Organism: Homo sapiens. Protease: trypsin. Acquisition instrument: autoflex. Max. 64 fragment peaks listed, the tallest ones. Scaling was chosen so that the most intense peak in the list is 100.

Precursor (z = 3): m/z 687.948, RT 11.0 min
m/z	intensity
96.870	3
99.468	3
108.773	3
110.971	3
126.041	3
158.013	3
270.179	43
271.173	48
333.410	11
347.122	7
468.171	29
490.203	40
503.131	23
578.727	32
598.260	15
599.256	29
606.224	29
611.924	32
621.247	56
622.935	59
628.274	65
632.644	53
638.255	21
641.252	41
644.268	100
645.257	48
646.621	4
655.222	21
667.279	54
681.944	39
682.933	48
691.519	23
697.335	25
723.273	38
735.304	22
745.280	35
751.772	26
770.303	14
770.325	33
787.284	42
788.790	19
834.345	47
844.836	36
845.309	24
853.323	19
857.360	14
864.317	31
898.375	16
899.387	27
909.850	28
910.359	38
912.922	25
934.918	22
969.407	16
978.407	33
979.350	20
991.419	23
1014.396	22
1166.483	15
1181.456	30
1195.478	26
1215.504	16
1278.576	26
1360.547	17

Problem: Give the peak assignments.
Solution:
parent-H2O 3+: 681.944
y15 2+ isotope: 910.359
y12 2+: 745.280
b8: 978.407
y15 2+: 909.850
y10-H2O: 1195.478
y6: 735.304
y13 2+: 788.790
y14 2+: 853.323
y11: 1360.547
y8: 969.407
y7: 898.375
y5: 598.260

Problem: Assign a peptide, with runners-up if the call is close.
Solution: DKLESEM[+15.9949]EDAYHEHQAN
Probability: 0.99

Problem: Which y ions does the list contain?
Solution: y5, y6, y7, y8, y11, y12, y13, y14 and y15.

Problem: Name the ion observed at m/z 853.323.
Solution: The peak at m/z 853.323 belongs to y14 2+, i.e. the last 14 residues (ESEMEDAYHEHQAN), charge 2+.